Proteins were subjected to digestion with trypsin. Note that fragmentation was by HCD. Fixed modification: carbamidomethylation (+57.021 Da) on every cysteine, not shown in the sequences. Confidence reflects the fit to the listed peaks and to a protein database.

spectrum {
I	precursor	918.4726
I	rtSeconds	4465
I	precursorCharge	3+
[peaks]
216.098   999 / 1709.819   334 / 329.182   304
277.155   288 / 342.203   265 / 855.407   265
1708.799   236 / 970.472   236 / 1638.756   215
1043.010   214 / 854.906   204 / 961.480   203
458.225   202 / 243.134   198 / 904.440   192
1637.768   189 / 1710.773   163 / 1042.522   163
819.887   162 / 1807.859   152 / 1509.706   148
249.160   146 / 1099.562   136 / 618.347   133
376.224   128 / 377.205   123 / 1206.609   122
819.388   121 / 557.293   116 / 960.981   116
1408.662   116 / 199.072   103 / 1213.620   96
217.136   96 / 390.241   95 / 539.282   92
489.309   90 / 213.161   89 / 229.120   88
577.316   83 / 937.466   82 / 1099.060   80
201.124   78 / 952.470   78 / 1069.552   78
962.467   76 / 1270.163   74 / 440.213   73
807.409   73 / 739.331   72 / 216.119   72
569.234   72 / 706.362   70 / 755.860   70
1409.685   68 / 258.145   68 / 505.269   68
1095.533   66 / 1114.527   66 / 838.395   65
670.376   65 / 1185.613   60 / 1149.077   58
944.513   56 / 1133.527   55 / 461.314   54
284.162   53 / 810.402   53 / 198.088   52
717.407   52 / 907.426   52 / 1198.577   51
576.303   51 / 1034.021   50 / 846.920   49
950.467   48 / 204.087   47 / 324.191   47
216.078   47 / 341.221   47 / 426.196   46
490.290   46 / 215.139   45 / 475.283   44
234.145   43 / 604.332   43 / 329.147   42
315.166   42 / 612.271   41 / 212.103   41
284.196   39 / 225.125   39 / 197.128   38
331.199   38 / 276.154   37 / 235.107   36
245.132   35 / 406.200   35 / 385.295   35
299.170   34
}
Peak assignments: 276.154 = y2 +EK, 377.205 = y3 +T, 490.290 = y4 +L, 577.316 = y5 +S, 706.362 = y6 +E, 807.409 = y7 +T, 970.472 = y8 +Y, 1069.552 = y9 +V, 1206.609 = y10 +H, 1408.662 = y12 +SD, 1509.706 = y13 +T, 1637.768 = y15 +GA, 819.388 = y15 2+, 1708.799 = y16 +A, 854.906 = y16 2+, 1807.859 = y17 +V, 904.440 = y17 2+, 960.981 = y18 2+ +L, 1042.522 = y19 2+ +Y, 1099.060 = y20 2+ +L, 216.098 = b2 +SQ, 329.182 = b3 +I, 458.225 = b4 +E, 557.293 = b5 +V, 670.376 = b6 +L, 258.145 = y2-H2O, 952.470 = y8-H2O, 198.088 = b2-H2O, 199.072 = b2-NH3, 440.213 = b4-H2O, 539.282 = b5-H2O, 197.128 = int LT-H2O, 201.124 = int SL, 213.161 = int VL, 215.139 = int LT, 225.125 = int IE-H2O, 229.120 = int EV, 243.134 = int IE, 249.160 = int LY-CO, 277.155 = int LY, 284.196 = int LVA, 299.170 = int VAGA, 324.191 = int IEV-H2O, 341.221 = int LVAG, 342.203 = int IEV, 376.224 = int VLY, 390.241 = int LYL, 489.309 = int VLYL, 505.269 = int EVLY, 819.887 = y15 2+ 13C, 855.407 = y16 2+ 13C, 961.480 = y18 2+ 13C, 1099.562 = y20 2+ 13C
Candidate: SQIEVLYLVAGATSDHVYTESLTEK, 99%
Formula: C122H193N29O43; Share of listed intensity explained: 68%; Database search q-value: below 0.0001; Precursor neutral mass: 2752.396 Da; Stretches of unproven order: S1-Q2, G11-A12, S14-D15, E24-K25